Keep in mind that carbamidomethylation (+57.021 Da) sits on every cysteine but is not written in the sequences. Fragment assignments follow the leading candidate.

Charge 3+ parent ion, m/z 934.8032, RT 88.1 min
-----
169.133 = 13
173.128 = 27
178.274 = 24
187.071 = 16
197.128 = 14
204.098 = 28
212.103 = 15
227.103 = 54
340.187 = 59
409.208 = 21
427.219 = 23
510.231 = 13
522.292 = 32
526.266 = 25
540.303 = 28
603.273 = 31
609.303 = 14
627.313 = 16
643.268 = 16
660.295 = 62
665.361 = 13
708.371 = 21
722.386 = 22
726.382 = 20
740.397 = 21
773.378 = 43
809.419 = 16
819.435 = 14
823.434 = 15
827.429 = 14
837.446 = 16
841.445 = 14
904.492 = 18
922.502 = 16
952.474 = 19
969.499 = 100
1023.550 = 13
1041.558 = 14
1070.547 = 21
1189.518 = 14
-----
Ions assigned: y10 = 969.50; y7 = 660.30; internal LPE = 340.19; internal PE = 227.10; y8 = 773.38; b5-H2O = 522.29; y6 = 603.27; b5 = 540.30; y2 = 204.10; a2 = 173.13; internal PEIW = 526.27; b4 = 427.22; b6-H2O = 708.37; b4-H2O = 409.21; internal PEIWTL = 740.40; y11 = 1070.55; b6 = 726.38; y10-NH3 = 952.47; b8-H2O = 922.50; y7-NH3 = 643.27; internal PEIWT = 627.31; y2-NH3 = 187.07; b7-H2O = 809.42; internal PN = 212.10; internal PV = 197.13; b9 = 1041.56; b7 = 827.43; b9-H2O = 1023.55; internal PV-CO = 169.13
Ranked matches:
1) SLPEIWTLTYQQNSATPVLGPNSTAN - highly likely
Modified residues: none; Elemental formula: C124H192N32O42; Precursor error: +0.2 ppm; Cleavage: one end was not made by the enzyme

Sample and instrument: The digest was prepared with trypsin. Instrument | Orbitrap Fusion Lumos.